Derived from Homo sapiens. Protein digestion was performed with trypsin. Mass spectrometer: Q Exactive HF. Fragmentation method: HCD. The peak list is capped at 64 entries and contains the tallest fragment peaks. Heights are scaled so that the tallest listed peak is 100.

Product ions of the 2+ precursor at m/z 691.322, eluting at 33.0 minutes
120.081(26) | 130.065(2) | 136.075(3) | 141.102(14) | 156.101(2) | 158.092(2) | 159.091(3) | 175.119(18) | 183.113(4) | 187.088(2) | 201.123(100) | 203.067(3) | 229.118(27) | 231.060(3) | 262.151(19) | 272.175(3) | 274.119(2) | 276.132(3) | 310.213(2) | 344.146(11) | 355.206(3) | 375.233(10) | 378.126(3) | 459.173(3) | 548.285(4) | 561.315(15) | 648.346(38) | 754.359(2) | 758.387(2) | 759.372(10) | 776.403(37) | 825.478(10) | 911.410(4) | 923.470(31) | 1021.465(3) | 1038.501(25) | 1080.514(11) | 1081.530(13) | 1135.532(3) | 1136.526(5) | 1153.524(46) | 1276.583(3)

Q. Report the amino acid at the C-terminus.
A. Arginine, symbol R.

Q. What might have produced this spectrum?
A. DLDDFQSWLSR
Chance of being right: 99%

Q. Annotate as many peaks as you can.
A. immonium F = 120.081; y1-NH3 = 158.092; immonium W = 159.091; y1 = 175.119; a2 = 201.123; internal-DD-CO = 203.067; b2 = 229.118; internal-DD = 231.060; y2 = 262.151; internal-SW = 274.119; internal-FQ = 276.132; b3 = 344.146; y3 = 375.233; internal-DDF = 378.126; b4 = 459.173; y4 = 561.315; y5 = 648.346; y6-H2O = 758.387; y6-NH3 = 759.372; y6 = 776.403; y7 = 923.470; y8-NH3 = 1021.465; y8 = 1038.501; y9 = 1153.524

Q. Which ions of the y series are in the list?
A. y1, y2, y3, y4, y5, y6, y7, y8 and y9.

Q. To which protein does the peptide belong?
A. Spectrin beta chain, non-erythrocytic 1 (SPTBN1, Q01082), residues 1070 to 1080.

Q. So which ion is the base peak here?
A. m/z 201.123 is identified as a2, representing the first 2 residues (DL), charge 1+, minus CO.